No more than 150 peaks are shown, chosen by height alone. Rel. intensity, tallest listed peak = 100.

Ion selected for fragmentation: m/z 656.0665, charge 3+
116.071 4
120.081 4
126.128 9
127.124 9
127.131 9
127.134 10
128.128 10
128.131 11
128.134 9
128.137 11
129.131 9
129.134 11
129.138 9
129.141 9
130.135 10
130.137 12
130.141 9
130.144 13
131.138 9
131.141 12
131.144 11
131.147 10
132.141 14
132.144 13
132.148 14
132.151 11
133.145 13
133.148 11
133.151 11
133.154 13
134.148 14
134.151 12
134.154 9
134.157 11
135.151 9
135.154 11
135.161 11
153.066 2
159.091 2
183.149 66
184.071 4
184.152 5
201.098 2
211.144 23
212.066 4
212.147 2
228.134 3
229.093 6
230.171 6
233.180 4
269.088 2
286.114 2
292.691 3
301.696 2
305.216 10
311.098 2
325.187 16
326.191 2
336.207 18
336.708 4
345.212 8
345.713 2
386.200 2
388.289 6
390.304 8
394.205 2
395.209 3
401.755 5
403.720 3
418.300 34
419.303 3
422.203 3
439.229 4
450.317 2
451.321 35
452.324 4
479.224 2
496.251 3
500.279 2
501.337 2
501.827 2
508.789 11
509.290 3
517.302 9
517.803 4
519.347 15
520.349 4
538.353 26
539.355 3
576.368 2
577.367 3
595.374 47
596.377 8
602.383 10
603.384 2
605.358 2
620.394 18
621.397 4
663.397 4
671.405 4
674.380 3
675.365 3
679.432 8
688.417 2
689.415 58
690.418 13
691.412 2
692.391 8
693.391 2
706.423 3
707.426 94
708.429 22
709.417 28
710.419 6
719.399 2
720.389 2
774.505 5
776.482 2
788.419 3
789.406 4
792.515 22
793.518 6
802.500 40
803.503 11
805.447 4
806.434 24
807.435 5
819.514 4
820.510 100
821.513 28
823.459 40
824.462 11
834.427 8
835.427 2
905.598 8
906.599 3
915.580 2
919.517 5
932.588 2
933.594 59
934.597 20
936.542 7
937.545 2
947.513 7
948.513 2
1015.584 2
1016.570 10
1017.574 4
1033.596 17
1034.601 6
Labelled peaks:
b5: 820.510
b4: 707.426
int(LP-CO): 183.149
b6: 933.594
b4-H2O: 689.415
y3: 595.374
b5-H2O: 802.500
y5: 823.459
y1: 451.321
b1: 418.300
b5+i: 821.513
y4: 709.417
y2: 538.353
y5-NH3: 806.434
int(LP): 211.144
a5: 792.515
b4+i: 708.429
b6+i: 934.597
b3: 620.394
y7: 1033.596
int(PIN): 325.187
b2: 519.347
reporter ion: 132.141
reporter ion: 134.148
reporter ion: 132.148
b4-H2O+i: 690.418
reporter ion: 133.154
reporter ion: 133.145
reporter ion: 130.144
reporter ion: 132.144
reporter ion: 131.141
reporter ion: 130.137
reporter ion: 134.151
reporter ion: 135.161
reporter ion: 128.131
reporter ion: 128.137
reporter ion: 132.151
reporter ion: 133.148
reporter ion: 131.144
reporter ion: 129.134
reporter ion: 133.151
reporter ion: 134.157
y5+i: 824.462
b5-H2O+i: 803.503
reporter ion: 135.154
y7-NH3^2: 508.789
tag ion: 305.216
reporter ion: 131.147
reporter ion: 130.135
y7-NH3: 1016.570
b3-H2O: 602.383
reporter ion: 128.128
reporter ion: 127.134
reporter ion: 129.141
reporter ion: 131.138
reporter ion: 127.131
reporter ion: 126.128
reporter ion: 129.138
reporter ion: 134.154
reporter ion: 129.131
y7^2: 517.302
reporter ion: 135.151
reporter ion: 128.134
reporter ion: 130.141
reporter ion: 127.124
a4: 679.432
y3+i: 596.377
y4-NH3: 692.391
a6: 905.598
a1: 390.304
y6: 936.542
a5+i: 793.518
int(NN): 229.093
y7+i: 1034.601
y4+i: 710.419
y5-NH3+i: 807.435
int(LP-CO)+i: 184.152
y6-NH3: 919.517
y1+i: 452.324
int(PINN): 439.229
b2+i: 520.349
y7-NH3+i: 1017.574
b3+i: 621.397
y5-H2O: 805.447
y7^2+i: 517.803
b1+i: 419.303
y2+i: 539.355
y7-NH3^2+i: 509.290
y3-H2O: 577.367
int(IN): 228.134
y5-NH3^2: 403.720
int(PINNG): 496.251
a6+i: 906.599
b2-H2O: 501.337
int(PIN)+i: 326.191
int(NN-CO): 201.098
y4-H2O: 691.412
y6+i: 937.545
b6-H2O: 915.580
int(NNG): 286.114
y7-H2O: 1015.584
int(LP)+i: 212.147
y4-NH3+i: 693.391
b3-H2O+i: 603.384
Ranking:
1. (tmtpro)-ITTSLLPINNGSK(tmtpro), probability 99%
PTMs: a TMTpro tag on the N-terminus and a TMTpro tag on K13 | Chemical formula: C75[13C]14H154N18[15N]4O26 | Calculated mass: 1965.1756 Da | Mass error: +1.1 ppm | Bond coverage: 12 of 12 | Order not shown by the fragments: none

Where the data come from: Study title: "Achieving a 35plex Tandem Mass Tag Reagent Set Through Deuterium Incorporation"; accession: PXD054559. Material from Homo sapiens was analysed. Sample details: material: cells. Cleavage enzyme: trypsin. Fragmented using HCD.